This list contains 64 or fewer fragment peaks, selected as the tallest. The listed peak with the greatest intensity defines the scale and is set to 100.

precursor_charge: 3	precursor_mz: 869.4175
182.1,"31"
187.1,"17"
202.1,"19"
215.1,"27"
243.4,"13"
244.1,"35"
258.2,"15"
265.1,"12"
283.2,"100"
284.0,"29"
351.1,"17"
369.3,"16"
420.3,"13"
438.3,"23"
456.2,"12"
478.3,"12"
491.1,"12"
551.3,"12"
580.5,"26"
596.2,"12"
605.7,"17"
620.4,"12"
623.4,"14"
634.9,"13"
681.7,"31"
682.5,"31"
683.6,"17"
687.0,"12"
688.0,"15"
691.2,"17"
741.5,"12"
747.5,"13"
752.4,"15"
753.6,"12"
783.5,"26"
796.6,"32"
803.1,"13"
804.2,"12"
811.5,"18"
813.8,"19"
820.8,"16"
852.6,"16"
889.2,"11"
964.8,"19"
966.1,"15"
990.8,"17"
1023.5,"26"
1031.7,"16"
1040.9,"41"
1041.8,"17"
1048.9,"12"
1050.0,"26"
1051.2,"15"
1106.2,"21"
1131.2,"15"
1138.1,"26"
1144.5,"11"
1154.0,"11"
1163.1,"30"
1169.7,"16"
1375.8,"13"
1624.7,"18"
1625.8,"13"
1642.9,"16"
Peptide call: SNSSGNLHM[+15.9949]AGLTASPTPPSSSIITY, probability 0.85; or another sequence or form, probability 0.15
Molecular formula: C110H176N30O41S; Monoisotopic mass: 2605.2330 Da; Intensity explained: 24%; Bonds covered: 6 of 25; Protein's organism: Homo sapiens
Labelled peaks: 182.1 y1, 202.1 b2, 265.1 y2-H2O, 283.2 y2, 596.2 y5, 634.9 b13-H2O 2+, 752.4 y7-H2O, 1106.2 b23 2+, 1163.1 b24 2+, 1624.7 b17-H2O, 1625.8 b17-H2O M+1, 1642.9 b17

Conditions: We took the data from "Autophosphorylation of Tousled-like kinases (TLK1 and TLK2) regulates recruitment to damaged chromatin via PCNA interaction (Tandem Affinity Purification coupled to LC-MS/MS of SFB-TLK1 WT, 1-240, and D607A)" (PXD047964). The sample was obtained from Homo sapiens. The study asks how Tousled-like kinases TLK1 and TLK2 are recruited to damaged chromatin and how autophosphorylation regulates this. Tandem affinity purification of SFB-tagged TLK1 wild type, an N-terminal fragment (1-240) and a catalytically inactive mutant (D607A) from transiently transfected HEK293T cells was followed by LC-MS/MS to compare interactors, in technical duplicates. Experimental condition: strain: HEK293T; material: cells; treatment: tandem affinity purification with SFB-TLK1 bait; extract: streptavidin and S-protein affinity purified complexes. Protease: trypsin. MS instrument: Orbitrap Fusion Lumos. Fragments were measured at unit resolution, so match them within 0.5 m/z.